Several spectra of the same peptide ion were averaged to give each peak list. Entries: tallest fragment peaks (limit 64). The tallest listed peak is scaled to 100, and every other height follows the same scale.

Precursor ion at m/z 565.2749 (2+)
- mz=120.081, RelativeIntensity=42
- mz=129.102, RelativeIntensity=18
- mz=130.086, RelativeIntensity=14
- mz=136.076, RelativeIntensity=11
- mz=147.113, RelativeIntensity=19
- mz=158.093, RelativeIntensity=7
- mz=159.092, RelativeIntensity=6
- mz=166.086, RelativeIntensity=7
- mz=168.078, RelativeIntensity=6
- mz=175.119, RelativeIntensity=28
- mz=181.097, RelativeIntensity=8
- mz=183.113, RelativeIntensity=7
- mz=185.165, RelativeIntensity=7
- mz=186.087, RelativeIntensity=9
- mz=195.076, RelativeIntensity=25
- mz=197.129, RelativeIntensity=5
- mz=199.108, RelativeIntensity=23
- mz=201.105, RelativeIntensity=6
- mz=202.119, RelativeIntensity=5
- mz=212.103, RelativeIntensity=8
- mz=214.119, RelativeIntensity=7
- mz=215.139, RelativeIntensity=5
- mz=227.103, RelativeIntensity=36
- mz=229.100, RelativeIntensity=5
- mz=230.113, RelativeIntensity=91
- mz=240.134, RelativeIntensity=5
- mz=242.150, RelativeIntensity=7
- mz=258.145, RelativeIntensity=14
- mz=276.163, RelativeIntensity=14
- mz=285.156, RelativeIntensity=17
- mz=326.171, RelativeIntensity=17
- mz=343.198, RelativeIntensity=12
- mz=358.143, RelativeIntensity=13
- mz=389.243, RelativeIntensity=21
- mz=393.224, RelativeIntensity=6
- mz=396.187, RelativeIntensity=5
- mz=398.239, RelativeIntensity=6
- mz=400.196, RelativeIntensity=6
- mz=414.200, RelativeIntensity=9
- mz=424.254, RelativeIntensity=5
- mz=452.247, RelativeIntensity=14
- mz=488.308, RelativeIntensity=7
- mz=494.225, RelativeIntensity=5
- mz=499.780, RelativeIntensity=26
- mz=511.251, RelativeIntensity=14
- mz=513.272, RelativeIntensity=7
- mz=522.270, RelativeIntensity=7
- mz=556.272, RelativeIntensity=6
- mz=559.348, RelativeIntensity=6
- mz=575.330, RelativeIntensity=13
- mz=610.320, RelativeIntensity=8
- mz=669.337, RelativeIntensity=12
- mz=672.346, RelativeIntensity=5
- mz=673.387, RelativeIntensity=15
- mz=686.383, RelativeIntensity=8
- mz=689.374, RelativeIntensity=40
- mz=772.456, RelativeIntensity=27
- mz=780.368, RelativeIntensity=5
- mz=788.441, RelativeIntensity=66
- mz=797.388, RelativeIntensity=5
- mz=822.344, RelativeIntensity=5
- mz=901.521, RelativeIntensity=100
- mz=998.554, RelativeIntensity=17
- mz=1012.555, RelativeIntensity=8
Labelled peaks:
120.081 imm(F)
158.093 a2+
168.078 b2-H2O+
175.119 y1+
186.087 b2+
326.171 y5-H2O++
393.224 y3+
522.270 y4+
556.272 precursor-H2O++
669.337 y5+
780.368 y6-NH3+
797.388 y6+
Peptide: QGFQFEAFR (confident)
PTMs: none; Monoisotopic mass: 1128.5352 Da; Share of listed intensity explained: 15%; Source protein: Ras-like GTPase YcjX (ycjX, P76046); Position in protein: 429-437

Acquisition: The specimen is from Escherichia coli. The fragments were produced by HCD.